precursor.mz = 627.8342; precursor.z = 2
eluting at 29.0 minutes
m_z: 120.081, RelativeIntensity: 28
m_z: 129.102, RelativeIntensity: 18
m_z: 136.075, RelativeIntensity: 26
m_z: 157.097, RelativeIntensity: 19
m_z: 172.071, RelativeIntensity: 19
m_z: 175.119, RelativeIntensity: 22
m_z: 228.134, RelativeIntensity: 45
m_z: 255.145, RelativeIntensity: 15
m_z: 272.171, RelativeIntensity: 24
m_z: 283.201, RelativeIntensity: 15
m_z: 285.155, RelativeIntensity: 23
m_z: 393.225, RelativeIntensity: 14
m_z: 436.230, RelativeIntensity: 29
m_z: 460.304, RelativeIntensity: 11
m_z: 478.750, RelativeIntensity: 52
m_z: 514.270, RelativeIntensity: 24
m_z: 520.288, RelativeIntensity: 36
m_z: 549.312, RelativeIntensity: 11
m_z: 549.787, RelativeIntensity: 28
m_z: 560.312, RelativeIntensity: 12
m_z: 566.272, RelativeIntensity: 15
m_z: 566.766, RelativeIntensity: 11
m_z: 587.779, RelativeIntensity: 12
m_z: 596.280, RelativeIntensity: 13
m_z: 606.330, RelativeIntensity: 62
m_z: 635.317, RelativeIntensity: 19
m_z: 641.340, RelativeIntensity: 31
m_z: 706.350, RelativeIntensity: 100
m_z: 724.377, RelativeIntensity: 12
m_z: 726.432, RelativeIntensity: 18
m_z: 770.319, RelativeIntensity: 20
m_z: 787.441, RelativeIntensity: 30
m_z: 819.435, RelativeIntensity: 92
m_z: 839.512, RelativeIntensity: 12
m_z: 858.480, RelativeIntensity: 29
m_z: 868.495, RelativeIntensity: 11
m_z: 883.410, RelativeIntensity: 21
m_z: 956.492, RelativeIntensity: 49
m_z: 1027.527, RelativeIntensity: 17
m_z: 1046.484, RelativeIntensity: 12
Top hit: [Carbamyl]-IAAHLADFTPR
Chance of being right: 99%
Runners-up: none
PTMs: carbamylation on the N-terminus; Monoisotopic mass: 1253.6517 Da; Bond coverage: 9 of 10; From protein: DnaJ homolog subfamily C member 13 (DNAJC13, O75165); Organism: Homo sapiens; Measured neutral mass: 1253.654 Da
Peak labels: 706.350 -> y(6); 819.435 -> y(7); 478.750 -> y(8)^2; 956.492 -> y(8); 228.134 -> b(2); 520.288 -> y(4); 436.230 -> b(4); 120.081 -> Imm-F; 549.787 -> y(10)^2; 514.270 -> y(9)^2; 272.171 -> y(2); 175.119 -> y(1); 635.317 -> y(5); 157.097 -> b(1); 129.102 -> a(1); 1027.527 -> y(9); 255.145 -> y(2)-NH3; 393.225 -> internal-AAHL; 549.312 -> b(5)

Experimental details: The sample originates from Homo sapiens. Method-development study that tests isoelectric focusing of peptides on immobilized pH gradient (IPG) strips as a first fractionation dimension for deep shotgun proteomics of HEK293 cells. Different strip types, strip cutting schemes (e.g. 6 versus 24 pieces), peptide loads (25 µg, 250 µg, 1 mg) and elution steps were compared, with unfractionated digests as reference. Conditions of this sample: run type: fraction series; strain: HEK293; material: cells; fraction: 08. For digestion, trypsin was used. Fragmentation used: HCD.